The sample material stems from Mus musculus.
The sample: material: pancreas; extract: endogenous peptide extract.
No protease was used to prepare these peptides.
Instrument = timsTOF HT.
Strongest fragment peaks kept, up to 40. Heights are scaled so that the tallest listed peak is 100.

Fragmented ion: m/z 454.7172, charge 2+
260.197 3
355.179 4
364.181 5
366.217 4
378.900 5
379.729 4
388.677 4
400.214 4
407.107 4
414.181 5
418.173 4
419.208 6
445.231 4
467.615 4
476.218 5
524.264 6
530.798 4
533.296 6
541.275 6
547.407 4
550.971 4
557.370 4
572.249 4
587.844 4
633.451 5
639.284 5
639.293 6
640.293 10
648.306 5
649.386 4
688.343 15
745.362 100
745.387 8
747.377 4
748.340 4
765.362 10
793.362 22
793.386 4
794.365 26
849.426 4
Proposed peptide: YGFRDPGP - secure
Modifications: none
Elemental formula: C42H57N11O12
Explained intensity: 48%
Bond coverage: 6 of 7
From protein: Chromogranin-A (Chga, P26339)
Stretches of unproven order: P6-G7
Fragment ions:
y7-H2O²⁺ 364.18
b7-NH3²⁺ 388.68
b4 524.26
y5 541.28
b5 639.28
y6 688.34
y7 745.36
b7 793.36